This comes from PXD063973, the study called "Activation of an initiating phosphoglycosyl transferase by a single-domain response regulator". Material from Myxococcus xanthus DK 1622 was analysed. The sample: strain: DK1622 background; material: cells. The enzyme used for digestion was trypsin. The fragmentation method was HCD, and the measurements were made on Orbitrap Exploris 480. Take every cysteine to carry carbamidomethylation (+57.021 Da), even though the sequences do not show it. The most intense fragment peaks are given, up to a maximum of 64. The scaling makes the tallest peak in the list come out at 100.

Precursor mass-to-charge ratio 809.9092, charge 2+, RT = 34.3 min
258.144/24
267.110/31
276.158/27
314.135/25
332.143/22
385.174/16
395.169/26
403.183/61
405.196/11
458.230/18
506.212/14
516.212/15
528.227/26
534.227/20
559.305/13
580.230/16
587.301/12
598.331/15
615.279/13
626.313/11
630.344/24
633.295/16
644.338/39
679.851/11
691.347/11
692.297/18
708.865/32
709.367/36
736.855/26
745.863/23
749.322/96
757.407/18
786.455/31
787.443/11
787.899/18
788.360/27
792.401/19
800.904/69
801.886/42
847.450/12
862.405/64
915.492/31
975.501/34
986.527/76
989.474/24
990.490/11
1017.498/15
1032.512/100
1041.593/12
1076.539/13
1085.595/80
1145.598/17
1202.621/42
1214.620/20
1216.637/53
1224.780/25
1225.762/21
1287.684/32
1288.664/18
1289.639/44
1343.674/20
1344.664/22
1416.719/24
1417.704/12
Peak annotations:
y9	1085.60
y8	986.53
p-H2O++	800.90
b4	403.18
y10	1216.64
y11++	644.34
y12++ iso1	709.37
y12++	708.87
y11	1287.68
y7	915.49
y6	786.46
y2	276.16
b13++	736.86
b3-H2O	314.14
b9	989.47
y12	1416.72
y5	630.34
y2-H2O	258.14
b3	332.14
b5	534.23
b11	1214.62
b12	1343.67
b4-H2O	385.17
b6	633.30
b5-H2O	516.21
b6-H2O	615.28
y3	405.20
Potential peptides:
* TTEAMVAERPKEEK (very strong, 99%)
Explained intensity: 48%; Species: Myxococcus xanthus; Precursor neutral mass: 1617.804 Da; Cleavage: one end was not made by the enzyme